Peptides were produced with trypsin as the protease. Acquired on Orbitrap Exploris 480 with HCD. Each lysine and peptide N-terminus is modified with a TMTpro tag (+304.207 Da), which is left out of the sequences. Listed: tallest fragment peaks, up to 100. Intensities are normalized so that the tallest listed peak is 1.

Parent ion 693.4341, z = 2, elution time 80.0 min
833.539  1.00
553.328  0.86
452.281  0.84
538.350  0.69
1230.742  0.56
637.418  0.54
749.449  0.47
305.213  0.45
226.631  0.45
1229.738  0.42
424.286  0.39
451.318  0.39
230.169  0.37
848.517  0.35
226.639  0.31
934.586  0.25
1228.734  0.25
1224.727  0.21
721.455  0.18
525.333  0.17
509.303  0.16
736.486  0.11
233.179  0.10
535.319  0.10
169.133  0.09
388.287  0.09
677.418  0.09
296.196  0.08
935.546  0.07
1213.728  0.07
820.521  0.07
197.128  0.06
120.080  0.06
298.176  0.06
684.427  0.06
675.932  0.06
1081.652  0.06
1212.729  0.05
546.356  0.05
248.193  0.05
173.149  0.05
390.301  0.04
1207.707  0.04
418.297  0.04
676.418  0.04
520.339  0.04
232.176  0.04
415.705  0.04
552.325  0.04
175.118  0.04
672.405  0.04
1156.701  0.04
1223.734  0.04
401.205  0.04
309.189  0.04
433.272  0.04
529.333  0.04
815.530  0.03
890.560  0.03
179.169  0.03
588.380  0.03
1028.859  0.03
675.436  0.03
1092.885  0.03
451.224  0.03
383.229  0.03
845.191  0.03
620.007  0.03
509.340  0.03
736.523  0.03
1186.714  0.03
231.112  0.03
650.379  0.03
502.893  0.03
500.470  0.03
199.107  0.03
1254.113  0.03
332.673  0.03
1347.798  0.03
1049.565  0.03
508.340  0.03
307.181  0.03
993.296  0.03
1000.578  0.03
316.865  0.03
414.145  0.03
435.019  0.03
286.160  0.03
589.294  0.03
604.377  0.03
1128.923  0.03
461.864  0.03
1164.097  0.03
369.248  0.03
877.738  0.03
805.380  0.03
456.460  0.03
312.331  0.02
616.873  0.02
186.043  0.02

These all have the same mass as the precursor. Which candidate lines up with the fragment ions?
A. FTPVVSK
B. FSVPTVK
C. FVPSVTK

The answer is A.

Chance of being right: 99%
Annotated peaks:
120.080	imm F
169.133	PV-CO internal
197.128	PV internal
199.107	TP internal
296.196	PVV internal
298.176	TPV internal
305.213	cleaved tag
383.229	PVVS internal
424.286	a1
451.318	y1
452.281	b1
520.339	y2-H2O
525.333	a2
535.319	b2-H2O
538.350	y2
553.328	b2
637.418	y3
650.379	b3
684.427	precursor-H2O(2+)
721.455	a4
736.486	y4
749.449	b4
815.530	y5-H2O
820.521	a5
833.539	y5
848.517	b5
934.586	y6
935.546	b6